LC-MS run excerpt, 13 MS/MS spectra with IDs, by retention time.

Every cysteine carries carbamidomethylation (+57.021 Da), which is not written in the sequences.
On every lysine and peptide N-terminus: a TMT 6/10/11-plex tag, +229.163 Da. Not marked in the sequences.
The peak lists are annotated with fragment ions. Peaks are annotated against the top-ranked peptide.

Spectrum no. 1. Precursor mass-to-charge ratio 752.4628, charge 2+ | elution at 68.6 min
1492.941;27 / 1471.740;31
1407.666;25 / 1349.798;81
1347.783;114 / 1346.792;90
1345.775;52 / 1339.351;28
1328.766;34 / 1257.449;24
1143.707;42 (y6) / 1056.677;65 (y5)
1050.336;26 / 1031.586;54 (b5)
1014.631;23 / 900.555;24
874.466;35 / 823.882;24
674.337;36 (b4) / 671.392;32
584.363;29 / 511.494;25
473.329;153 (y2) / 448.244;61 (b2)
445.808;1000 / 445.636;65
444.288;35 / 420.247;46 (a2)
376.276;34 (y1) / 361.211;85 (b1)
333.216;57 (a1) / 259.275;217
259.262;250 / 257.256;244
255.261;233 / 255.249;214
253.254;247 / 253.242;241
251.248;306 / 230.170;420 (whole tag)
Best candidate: MSPEKPK [0.90]

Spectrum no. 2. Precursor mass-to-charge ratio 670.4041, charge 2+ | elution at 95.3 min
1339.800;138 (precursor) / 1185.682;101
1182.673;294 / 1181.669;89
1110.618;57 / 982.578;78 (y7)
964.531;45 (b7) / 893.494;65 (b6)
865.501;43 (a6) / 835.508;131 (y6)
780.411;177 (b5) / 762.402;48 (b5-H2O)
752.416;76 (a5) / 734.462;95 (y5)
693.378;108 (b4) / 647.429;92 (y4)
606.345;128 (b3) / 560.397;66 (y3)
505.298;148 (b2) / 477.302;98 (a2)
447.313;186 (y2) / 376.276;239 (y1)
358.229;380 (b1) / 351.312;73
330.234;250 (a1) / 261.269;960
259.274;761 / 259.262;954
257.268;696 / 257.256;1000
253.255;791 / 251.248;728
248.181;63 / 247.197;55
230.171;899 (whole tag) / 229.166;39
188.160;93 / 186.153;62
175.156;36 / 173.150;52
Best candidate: QFTSSLAK [0.99]

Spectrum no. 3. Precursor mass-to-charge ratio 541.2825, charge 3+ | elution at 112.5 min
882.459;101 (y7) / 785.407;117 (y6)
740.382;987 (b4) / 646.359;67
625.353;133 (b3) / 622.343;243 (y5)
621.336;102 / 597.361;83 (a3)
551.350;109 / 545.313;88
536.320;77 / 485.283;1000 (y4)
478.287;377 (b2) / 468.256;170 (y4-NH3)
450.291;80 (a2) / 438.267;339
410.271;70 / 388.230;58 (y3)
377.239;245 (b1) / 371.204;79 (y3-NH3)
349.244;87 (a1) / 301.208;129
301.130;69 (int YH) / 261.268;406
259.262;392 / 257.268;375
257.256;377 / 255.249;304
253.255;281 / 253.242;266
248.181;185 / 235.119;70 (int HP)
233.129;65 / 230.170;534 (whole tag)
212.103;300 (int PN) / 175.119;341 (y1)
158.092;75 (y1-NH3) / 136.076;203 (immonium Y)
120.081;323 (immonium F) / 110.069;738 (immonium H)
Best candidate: FTFDPYHPNVR [0.99]

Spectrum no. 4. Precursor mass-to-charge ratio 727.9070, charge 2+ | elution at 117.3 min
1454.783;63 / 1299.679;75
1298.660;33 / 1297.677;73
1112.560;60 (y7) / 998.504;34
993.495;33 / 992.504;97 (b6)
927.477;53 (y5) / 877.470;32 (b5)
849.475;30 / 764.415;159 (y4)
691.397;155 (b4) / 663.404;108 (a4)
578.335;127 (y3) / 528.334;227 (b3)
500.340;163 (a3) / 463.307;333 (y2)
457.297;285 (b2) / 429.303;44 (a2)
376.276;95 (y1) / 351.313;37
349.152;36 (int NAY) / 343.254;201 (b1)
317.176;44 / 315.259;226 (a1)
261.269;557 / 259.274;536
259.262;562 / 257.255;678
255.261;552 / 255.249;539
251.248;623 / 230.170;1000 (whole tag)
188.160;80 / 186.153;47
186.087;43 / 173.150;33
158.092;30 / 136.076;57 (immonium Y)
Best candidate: INAYWDSK [0.99]

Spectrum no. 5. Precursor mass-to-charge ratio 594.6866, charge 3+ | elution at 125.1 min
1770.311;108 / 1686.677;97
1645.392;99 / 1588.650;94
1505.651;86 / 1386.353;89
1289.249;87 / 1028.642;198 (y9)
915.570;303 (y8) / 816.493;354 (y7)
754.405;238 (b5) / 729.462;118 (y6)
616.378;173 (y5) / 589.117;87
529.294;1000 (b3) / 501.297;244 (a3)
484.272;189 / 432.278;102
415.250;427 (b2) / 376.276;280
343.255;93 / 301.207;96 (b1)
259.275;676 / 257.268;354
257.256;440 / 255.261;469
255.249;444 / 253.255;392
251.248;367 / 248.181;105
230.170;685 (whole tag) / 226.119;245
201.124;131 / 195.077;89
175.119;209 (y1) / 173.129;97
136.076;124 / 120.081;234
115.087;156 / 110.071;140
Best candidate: ANNPQIVSLQLTVR [0.99]

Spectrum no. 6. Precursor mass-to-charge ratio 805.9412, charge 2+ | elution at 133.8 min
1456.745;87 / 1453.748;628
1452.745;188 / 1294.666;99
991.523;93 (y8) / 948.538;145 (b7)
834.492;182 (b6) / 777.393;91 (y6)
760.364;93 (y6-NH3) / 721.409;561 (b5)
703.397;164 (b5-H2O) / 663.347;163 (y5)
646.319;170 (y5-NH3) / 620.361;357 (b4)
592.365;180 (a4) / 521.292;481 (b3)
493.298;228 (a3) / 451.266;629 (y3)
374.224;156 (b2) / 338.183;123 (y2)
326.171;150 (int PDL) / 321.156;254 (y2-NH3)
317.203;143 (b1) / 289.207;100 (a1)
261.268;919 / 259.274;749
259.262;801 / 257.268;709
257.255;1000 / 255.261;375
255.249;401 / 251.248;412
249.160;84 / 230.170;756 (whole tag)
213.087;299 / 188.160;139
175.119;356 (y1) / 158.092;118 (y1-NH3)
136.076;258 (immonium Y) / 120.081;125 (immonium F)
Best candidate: SGFVTLNPDLYR [0.99]

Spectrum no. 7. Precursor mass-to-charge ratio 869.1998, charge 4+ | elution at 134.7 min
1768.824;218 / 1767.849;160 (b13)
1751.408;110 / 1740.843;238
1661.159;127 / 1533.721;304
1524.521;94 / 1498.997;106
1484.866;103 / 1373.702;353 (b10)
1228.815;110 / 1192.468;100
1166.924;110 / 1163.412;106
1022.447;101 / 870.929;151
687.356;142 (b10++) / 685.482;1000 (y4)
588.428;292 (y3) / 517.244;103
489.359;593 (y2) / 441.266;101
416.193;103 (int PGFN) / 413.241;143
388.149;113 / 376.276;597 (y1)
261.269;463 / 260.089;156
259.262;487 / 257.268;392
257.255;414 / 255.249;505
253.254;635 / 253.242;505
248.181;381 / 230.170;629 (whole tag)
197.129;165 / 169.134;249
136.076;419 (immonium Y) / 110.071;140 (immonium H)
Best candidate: RGFYGVYSVDCPHPGFNEYTNVPVIK [0.90]

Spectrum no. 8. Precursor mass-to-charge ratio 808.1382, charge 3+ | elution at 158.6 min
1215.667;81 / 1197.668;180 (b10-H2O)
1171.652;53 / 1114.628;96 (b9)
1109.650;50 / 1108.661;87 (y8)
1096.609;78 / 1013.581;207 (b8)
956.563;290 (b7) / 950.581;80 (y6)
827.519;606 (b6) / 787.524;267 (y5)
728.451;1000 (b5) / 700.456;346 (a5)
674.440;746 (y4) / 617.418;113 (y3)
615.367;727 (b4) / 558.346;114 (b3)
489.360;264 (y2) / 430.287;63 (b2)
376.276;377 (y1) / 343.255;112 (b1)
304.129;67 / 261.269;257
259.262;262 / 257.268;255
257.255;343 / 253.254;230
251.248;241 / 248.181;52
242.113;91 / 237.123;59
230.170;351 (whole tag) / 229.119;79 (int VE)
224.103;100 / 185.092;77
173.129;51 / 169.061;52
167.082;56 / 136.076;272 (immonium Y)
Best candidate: LSQGIVEGTTVGTYIGQLK [0.99]

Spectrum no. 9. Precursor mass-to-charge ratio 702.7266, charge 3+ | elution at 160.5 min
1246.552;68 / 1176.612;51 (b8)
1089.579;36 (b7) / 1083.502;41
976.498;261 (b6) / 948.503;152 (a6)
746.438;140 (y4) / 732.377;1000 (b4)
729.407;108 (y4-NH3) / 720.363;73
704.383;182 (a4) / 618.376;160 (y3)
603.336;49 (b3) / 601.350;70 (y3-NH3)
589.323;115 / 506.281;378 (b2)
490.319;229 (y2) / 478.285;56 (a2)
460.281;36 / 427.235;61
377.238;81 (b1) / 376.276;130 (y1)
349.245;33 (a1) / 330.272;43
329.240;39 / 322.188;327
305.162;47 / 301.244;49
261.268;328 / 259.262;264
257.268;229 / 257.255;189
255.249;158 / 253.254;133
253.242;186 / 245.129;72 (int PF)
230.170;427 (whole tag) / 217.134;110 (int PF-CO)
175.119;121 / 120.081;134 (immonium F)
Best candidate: FEPEPFLSAIQQNK [0.99]

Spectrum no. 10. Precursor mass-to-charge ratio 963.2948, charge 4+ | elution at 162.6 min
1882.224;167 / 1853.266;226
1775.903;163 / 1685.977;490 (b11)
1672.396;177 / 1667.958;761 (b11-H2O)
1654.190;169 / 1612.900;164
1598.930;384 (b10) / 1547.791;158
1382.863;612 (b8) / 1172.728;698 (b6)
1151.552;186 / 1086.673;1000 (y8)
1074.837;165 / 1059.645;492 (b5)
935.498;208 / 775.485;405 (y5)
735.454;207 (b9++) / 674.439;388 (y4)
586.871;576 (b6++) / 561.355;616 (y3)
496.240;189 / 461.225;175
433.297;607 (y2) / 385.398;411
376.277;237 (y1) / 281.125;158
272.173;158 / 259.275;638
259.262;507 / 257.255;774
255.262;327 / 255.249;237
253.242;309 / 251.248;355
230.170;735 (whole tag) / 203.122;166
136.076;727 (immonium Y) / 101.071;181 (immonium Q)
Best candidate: EKETILPLSESYIMVQQSTQPTLTIQGK [0.90]

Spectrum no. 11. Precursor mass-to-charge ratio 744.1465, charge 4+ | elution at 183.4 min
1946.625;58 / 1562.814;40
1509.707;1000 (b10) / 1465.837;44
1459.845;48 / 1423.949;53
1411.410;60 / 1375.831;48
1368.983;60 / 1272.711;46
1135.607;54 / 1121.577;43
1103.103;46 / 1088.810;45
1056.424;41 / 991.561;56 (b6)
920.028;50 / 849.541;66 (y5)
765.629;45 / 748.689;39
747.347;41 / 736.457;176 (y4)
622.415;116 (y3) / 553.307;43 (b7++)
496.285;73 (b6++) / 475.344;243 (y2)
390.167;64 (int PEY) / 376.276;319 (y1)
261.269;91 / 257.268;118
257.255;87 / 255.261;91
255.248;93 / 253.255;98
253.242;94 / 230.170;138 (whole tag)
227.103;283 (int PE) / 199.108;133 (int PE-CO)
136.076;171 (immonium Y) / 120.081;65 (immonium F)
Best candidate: RVFIMDNCEDLIPEYLNFVK [0.90]

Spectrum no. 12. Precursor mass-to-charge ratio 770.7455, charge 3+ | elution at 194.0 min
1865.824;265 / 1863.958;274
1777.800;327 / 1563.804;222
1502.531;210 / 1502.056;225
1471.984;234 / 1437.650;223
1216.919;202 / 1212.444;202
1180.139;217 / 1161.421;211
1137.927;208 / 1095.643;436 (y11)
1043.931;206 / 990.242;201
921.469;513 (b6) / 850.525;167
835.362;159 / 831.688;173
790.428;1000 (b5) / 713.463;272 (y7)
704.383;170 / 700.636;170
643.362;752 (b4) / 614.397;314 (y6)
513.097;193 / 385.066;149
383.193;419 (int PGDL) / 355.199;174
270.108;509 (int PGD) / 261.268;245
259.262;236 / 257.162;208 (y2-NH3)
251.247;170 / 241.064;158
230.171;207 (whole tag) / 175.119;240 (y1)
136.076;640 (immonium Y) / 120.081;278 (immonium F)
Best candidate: NAVEFMYMPGDLVIAGVVR [0.90]

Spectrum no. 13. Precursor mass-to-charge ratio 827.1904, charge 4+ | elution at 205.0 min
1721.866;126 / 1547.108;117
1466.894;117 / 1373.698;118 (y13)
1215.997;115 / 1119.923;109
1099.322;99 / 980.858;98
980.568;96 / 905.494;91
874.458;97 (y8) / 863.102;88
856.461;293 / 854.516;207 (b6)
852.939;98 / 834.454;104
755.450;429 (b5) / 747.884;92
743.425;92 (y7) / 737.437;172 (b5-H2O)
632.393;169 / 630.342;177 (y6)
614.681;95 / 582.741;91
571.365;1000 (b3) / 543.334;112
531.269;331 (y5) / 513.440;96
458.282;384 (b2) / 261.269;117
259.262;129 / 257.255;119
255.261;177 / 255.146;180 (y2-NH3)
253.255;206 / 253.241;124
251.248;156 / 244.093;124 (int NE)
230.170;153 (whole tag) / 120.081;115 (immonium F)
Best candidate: EVIPSVNEMEAFKDVDVAMLVGAMPR [0.90]

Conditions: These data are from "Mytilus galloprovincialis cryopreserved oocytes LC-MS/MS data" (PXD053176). The sample originates from Mytilus galloprovincialis. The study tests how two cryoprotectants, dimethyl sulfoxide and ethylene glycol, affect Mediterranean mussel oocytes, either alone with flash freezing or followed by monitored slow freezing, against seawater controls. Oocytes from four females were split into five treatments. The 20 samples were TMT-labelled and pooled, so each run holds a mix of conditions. Recorded for this sample: material: oocytes; multiplexed conditions: seawater control, DMSO 1.5 M, ethylene glycol 1.5 M, each cryoprotectant with flash freezing or monitored slow freezing; fraction: 6. For digestion, trypsin was used. Instrument | LTQ Orbitrap Elite.